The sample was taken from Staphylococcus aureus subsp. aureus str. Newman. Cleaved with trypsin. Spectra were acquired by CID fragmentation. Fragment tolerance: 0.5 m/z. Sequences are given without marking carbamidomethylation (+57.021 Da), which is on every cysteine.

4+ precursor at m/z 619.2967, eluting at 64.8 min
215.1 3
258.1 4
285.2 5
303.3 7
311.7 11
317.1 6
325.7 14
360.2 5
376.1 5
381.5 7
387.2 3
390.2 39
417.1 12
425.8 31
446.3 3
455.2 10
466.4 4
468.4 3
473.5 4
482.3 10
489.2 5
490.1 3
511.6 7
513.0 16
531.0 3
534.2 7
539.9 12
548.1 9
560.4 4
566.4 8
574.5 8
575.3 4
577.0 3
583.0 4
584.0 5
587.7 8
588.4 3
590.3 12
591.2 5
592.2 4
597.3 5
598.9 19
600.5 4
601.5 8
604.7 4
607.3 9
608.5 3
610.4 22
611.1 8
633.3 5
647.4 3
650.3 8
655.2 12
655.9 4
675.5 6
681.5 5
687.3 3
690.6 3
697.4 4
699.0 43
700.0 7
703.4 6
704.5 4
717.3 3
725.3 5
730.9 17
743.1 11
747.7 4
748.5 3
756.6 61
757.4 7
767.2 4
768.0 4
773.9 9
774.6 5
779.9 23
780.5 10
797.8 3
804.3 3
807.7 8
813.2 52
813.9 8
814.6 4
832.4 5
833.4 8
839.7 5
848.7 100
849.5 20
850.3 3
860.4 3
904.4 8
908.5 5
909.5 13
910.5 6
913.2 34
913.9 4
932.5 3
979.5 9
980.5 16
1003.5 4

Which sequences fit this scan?
HFNNHEALDSLTYTREEIER, probability 99%

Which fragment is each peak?
285.2 b2, 325.7 b5^2, 390.2 b6^2, 417.1 y3, 425.8 b7^2, 482.3 b8^2, 513.0 b4, 539.9 b9^2, 598.9 y9^2, 650.3 b5, 699.0 y11^2, 730.9 y18^3, 756.6 y12^2, 779.9 y19^3, 813.2 y13^2, 848.7 y14^2, 913.2 y15^2, 932.5 y7

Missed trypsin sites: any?
1, namely after R15.

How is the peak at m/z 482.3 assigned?
m/z 482.3 is identified as b8^2, representing the first 8 residues (HFNNHEAL), charge 2+.

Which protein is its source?
3-isopropylmalate dehydrogenase (leuB, P65100), residues 145 to 164.

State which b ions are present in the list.
b2, b4, b5, b6, b7, b8 and b9.